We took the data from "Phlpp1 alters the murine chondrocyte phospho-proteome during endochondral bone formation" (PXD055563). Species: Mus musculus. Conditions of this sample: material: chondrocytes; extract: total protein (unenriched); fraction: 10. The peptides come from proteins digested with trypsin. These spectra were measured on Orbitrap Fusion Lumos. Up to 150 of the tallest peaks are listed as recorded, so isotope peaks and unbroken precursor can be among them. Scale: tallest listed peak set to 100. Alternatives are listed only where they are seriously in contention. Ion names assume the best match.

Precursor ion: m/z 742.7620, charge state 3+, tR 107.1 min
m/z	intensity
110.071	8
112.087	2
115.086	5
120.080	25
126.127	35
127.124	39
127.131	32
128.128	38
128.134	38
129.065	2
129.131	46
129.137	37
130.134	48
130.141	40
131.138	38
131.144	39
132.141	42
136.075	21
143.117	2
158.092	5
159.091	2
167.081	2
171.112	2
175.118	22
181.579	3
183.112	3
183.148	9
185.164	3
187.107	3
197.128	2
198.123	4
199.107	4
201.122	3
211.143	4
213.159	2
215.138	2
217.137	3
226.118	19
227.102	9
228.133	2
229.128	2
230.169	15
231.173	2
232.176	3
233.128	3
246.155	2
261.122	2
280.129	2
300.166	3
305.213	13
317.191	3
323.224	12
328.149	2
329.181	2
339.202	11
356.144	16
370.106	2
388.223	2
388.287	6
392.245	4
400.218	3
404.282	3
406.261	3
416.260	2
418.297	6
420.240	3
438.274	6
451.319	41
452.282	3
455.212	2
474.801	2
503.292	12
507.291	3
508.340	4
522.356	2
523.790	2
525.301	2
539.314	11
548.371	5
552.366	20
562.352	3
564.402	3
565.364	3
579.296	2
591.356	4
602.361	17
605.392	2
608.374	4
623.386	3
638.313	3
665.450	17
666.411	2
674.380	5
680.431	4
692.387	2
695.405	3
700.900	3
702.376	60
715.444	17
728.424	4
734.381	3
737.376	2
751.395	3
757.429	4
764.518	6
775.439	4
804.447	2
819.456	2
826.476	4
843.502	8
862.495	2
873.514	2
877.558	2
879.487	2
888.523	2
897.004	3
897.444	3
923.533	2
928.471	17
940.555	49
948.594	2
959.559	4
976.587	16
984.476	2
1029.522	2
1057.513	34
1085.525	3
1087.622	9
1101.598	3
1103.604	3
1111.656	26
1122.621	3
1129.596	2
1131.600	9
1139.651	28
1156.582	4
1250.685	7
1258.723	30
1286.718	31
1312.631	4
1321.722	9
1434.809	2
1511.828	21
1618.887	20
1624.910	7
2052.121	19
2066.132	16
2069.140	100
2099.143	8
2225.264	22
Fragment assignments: 940.56 = y9, 130.13 = reporter ion, 129.13 = reporter ion, 132.14 = reporter ion, 130.14 = reporter ion, 127.12 = reporter ion, 131.14 = reporter ion, 128.13 = reporter ion, 128.13 = reporter ion, 131.14 = reporter ion, 129.14 = reporter ion, 126.13 = reporter ion, 127.13 = reporter ion, 1286.72 = b8, 1258.72 = a8, 1139.65 = b7, 1111.66 = a7, 120.08 = immonium F, 175.12 = y1, 136.08 = immonium Y, 1511.83 = b10, 1618.89 = y15, 602.36 = y6, 715.44 = y7, 976.59 = b6, 305.21 = cleaved tag, 503.29 = y5, 339.20 = internal PQI, 1087.62 = y10, 1321.72 = y12, 843.50 = y8, 1250.69 = y11, 1624.91 = b11, 158.09 = y1-NH3, 775.44 = b4-NH3, 826.48 = y8-NH3, 959.56 = b6-NH3, 591.36 = b2-NH3, 300.17 = y3-NH3, 897.00 = b13-H2O++, 1122.62 = b7-NH3, 317.19 = y3, 452.28 = b1, 229.13 = y2-NH3, 416.26 = y4, 879.49 = y16-NH3++, 246.16 = y2, 525.30 = internal PQIVS, 388.22 = b4-NH3++, 692.39 = b9++, 948.59 = a6, 1434.81 = y13, 112.09 = immonium R-NH3, 329.18 = internal SVAA, 804.45 = b11-NH3++, 888.52 = b5-NH3, 862.50 = b12++, 923.53 = y9-NH3
ID: (tmtpro)-FRPSIAYFPQIVSVAAR (very strong)
Chemical formula: C99[13C]7H165N25[15N]2O25
Calculated monoisotopic mass: 2225.2645 Da
Mass error: -0.2 ppm
Matched intensity: 58%
Protein's organism: Mus musculus
Precursor neutral mass: 2225.264 Da
Residues whose order the peaks leave open: P3-S4
Looks chimeric with: (tmtpro)-SFYPEEVSSMVLTK(tmtpro) (3+, m/z 742.41): 451.32 = y1, 539.31 = b2, 552.37 = y2, 665.45 = y3, 702.38 = b3, 764.52 = y4, 928.47 = b5, 1057.51 = b6, 1156.58 = b7